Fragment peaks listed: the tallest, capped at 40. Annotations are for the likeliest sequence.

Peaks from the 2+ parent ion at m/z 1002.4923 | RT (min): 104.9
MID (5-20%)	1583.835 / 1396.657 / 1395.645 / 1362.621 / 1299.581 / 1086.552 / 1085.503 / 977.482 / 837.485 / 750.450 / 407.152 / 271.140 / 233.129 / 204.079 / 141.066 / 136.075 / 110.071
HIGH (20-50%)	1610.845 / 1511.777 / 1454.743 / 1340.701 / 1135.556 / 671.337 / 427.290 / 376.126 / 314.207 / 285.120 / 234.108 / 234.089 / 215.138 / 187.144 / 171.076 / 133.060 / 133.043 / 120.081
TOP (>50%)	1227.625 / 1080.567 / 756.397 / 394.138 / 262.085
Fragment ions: {"y1": 133.060, "y2": 234.108, "y3": 394.138, "b2": 215.138, "b3": 314.207, "b4": 427.290, "b7": 750.450, "b8": 837.485, "b10": 1080.567, "b11": 1227.625, "b12": 1340.701, "b13": 1454.743, "b14": 1511.777, "b14(2+)": 756.397, "b15": 1610.845, "y3-18": 376.126, "a2": 187.144, "C[Carbamidomethyl]T-28 internal": 234.089, "C[Carbamidomethyl]T internal": 262.085, "NGV internal": 271.140, "Imm-H": 110.071, "Imm-F": 120.081, "Imm-C(cam)": 133.043}
Potential peptides:
  TLVLVSHSQDFLNGVC[Carbamidomethyl]TN [confident, 99%]
Mods: carbamidomethylation on C16
Molecular formula: C86H138N24O29S
Calculated monoisotopic mass: 2002.9782 Da
Precursor error: -4.1 ppm
Share of listed intensity explained: 74%
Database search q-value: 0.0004
Measured neutral mass: 2002.970 Da
Specificity: one end was not made by the enzyme

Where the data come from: Enzyme: trypsin. Note that fragmentation was by HCD.